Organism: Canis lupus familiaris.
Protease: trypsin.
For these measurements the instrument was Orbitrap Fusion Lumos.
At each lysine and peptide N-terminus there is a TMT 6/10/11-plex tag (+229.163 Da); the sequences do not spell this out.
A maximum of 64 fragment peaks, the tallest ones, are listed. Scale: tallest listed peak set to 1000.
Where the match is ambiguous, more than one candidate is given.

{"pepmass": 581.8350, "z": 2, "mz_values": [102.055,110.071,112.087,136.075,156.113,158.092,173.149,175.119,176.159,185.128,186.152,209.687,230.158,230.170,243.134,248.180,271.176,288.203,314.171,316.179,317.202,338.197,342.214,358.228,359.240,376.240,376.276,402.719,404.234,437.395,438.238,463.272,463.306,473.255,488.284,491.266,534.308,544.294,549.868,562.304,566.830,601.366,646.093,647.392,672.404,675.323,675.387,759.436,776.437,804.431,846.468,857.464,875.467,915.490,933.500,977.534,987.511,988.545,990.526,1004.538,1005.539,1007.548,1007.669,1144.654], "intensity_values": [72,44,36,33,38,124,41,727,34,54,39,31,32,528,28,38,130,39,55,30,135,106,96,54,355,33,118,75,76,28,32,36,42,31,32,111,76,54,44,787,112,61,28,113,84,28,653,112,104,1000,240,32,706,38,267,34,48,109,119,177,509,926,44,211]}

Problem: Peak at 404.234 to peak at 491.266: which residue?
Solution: gap=87.032; residue=serine (S); residue mass=87.032

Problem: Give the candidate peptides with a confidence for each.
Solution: SSSALEALR (99%)

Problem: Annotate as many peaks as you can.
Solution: imm. E at 102.055, imm. R-NH3 at 112.087, y1-NH3 at 158.092, y1 at 175.119, internal-AL at 185.128, intact tag at 230.170, internal-LE at 243.134, y2-NH3 at 271.176, y2 at 288.203, internal-ALE at 314.171, b1 at 317.202, y3-NH3 at 342.214, y3 at 359.240, a2 at 376.240, b2 at 404.234, a3 at 463.272, b3-H2O at 473.255, y4 at 488.284, b3 at 491.266, a4 at 534.308, b4-H2O at 544.294, b4 at 562.304, y5 at 601.366, a5 at 647.392, y6 at 672.404, b5 at 675.387, y7 at 759.436, a6 at 776.437, b6 at 804.431, y8 at 846.468, b7-H2O at 857.464, b7 at 875.467, b8 at 988.545